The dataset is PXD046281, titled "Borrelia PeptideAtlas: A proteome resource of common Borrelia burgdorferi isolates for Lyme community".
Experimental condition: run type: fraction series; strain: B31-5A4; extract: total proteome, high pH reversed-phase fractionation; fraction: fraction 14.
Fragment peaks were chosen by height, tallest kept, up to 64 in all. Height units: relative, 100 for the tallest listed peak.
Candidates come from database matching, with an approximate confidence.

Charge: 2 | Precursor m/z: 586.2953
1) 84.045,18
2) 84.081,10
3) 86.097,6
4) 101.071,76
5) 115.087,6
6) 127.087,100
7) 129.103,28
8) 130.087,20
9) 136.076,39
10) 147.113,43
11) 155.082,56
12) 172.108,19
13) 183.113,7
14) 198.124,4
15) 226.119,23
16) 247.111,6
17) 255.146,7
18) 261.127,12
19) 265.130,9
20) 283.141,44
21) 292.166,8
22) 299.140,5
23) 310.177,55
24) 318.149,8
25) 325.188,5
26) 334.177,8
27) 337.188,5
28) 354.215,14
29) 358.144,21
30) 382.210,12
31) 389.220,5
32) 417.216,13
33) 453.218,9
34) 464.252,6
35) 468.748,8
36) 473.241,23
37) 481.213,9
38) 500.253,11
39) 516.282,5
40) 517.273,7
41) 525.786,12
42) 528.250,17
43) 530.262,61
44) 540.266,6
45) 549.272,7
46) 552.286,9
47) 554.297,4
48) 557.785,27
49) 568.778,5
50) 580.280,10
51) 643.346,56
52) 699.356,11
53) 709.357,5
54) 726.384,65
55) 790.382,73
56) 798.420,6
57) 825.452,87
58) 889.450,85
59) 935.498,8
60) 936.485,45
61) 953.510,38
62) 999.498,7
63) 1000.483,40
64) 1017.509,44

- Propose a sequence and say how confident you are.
  GPQVM[Oxidation]LGYYK 99%

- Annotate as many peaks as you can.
  y1 147.11
y2 310.18
y3 473.24
y4 530.26
y5 643.35
y6 790.38
y7 889.45
y8 1017.51
y9^2 557.79
b2 155.08
b3 283.14
b4 382.21
b7 699.36
y1-H2O 129.10
y1-NH3 130.09
y2-H2O 292.17
y6-CH4SO 726.38
y7-CH4SO 825.45
y8-CH4SO 953.51
y8-NH3 1000.48
y9-CH4SO^2 525.79
y9-NH3^2 549.27
b3-H2O 265.13
b8-CH4SO 798.42
a2 127.09
a3 255.15
a4 354.22
p-CH4SO^2 554.30
PQ-CO internal 198.12
PQ internal 226.12
VM[Oxidation] internal 247.11
M[Oxidation]L internal 261.13
M[Oxidation]LG internal 318.15
PQV internal 325.19
LGY internal 334.18
VM[Oxidation]LG internal 417.22
M[Oxidation]LGY internal 481.21
imm(Q-NH3) 84.05
imm(K-NH3) 84.08
imm(L/I) 86.10
imm(Q) 101.07
imm(Y) 136.08

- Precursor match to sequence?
  Expected m/z 586.2944; deviation +1.5 ppm.